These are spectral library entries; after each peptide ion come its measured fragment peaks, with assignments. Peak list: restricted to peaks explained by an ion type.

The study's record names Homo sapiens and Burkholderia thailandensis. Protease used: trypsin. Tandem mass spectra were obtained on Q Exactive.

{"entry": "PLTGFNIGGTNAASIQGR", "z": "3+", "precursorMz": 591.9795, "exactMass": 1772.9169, "peak_list": [[120.081,0.13,"imm. F"],[143.118,0.10,"int. IG-CO"],[158.092,0.11,"y1-NH3"],[171.113,0.14,"int. IG"],[175.119,0.14,"y1"],[183.149,0.59,"a2"],[211.144,0.39,"b2"],[232.140,0.17,"y2"],[312.191,0.09,"b3"],[360.199,0.30,"y3"],[473.283,0.29,"y4"],[498.268,0.32,"b5-H2O"],[516.285,0.11,"b5"],[560.316,1.00,"y5"],[613.294,0.17,"b6-NH3"],[630.326,0.34,"b6"],[631.351,0.93,"y6"],[702.390,0.35,"y7"],[743.411,0.19,"b7"],[816.433,0.25,"y8"],[940.489,0.09,"b10-H2O"],[1014.500,0.13,"y11-NH3"],[1031.525,0.15,"y11"]]}
Chance of being right: 99%